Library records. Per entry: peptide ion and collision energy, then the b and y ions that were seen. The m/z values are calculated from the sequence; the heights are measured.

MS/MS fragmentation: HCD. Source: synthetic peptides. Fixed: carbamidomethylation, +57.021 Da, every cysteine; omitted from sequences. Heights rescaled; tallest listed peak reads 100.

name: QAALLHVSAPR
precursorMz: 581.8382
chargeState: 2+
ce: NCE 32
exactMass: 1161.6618
productMz: [666.368,529.309,779.452,430.241,333.688,271.140,892.536,200.103,175.119,272.172,390.230,482.290,384.224,343.209,517.809,1034.611,988.557,446.772]
i: [100,52,52,41,28,27,24,19,14,14,12,12,10,9,9,4,3,2]
label: ["y6","y5","y7","y4","y6^2","b3","y8","b2","y1","y2","y7^2","y9^2","b4","y3","y10^2","y10","b10","y8^2"]

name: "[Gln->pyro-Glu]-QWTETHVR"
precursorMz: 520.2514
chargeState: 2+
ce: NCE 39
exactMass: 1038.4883
productMz: [512.294,742.384,175.119,641.337,411.246,274.187,298.119,256.651,399.166,371.696,321.172,766.315]
i: [100,63,62,61,53,41,26,15,13,10,4,1]
label: ["y4","y6","y1","y5","y3","y2","b2","y4^2","b3","y6^2","y5^2","b6"]

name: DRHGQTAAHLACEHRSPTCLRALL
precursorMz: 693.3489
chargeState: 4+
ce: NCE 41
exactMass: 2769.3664
productMz: [842.424,837.396,898.967,662.369,348.165,487.731,383.683,297.641,766.359,1030.571,943.539,594.274,466.216,272.135,419.202,806.906,132.102,695.322,544.273,156.077,409.194,645.333,967.496,205.101,245.186,472.324,1003.015,593.840,538.273,745.439,1181.597]
i: [100,98,55,47,39,37,34,32,30,28,24,19,18,17,16,15,11,10,9,8,8,8,8,7,7,7,7,6,5,5,4]
label: ["y14^2","b8","y15^2","y11^2","b6^2","b9^2","b7^2","b5^2","b7","y9","y8","b5","b4","b2","b8^2","y13^2","y1","b6","b10^2","b4^3","b3","y16^3","y16^2","b3^2","y2","y4","y17^2","y10^2","y13^3","y6","y21^2"]

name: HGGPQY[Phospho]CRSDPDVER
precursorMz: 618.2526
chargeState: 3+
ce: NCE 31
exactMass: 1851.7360
productMz: [615.310,858.346,619.724,195.088,829.835,403.230,725.764,801.324,175.119,252.109,839.819,775.298,817.369,477.220,567.254,688.769,720.250,304.162,518.695,308.158,562.211,730.337,752.798,1238.441]
i: [100,81,68,46,44,30,21,18,17,9,6,4,4,3,3,3,3,2,2,1,1,1,1,1]
label: ["y5","y14^2","b10^2","b2","y13^2","y3","b12^2","y12^2","y1","b3","b14^2","b13^2","y7","b5","y9^2","y10^2","b6","y2","b8^2","y5^2","b9^2","y6","y11^2","b10"]

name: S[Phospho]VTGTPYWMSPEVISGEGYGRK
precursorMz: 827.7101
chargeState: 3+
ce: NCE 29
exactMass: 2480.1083
productMz: [978.470,853.416,1291.664,848.412,766.384,966.500,646.336,689.852,755.372,1378.696,580.320,1057.504,368.122,1028.994,427.212,929.943,1108.028,147.113,483.754,526.191,1065.569,267.074,360.235,1509.737,533.288,709.363]
i: [100,41,28,24,19,18,17,14,14,14,13,12,8,8,7,7,7,6,6,6,6,5,5,5,4,4]
label: ["y17^2","y8","y12","y15^2","y7","y9","y12^2","y13^2","y14^2","y13","y5","y19^2","b3","y18^2","y8^2","y16^2","y20^2","y1","y9^2","b5","y10","b2","y3","y14","y10^2","y6"]

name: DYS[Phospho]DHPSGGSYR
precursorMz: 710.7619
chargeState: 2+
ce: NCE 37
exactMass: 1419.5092
productMz: [723.342,626.289,860.401,175.119,539.257,430.704,362.175,975.428,279.098,482.236,488.218]
i: [100,12,10,7,6,5,4,3,2,1,1]
label: ["y7","y6","y8","y1","y5","y8^2","y7^2","y9","b2","y4","y9^2"]

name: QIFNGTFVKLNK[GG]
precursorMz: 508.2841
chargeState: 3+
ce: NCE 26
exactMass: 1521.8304
productMz: [641.351,715.446,616.378,862.515,261.156,242.150,631.848,431.761,510.795,482.285,567.817,488.283,375.199,1020.584,661.330,358.227,907.467,808.399,963.562]
i: [100,94,86,83,81,55,54,47,45,37,36,31,29,22,21,20,12,9,8]
label: ["y10^2","y5","y4","y6","y1","b2","b11^2","y6^2","y8^2","y7^2","y9^2","y3","y2","y8","b6","y5^2","b8","b7","y7"]

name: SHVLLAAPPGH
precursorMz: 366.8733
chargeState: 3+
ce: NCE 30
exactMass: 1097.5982
productMz: [407.204,310.151,324.167,437.251,156.077,204.106,225.098,550.335,621.372,213.098,478.241,692.409,239.624]
i: [100,68,62,50,46,41,39,31,25,20,7,2,1]
label: ["y4","y3","b3","b4","y1","y4^2","b2","b5","b6","y2","y5","b7","y5^2"]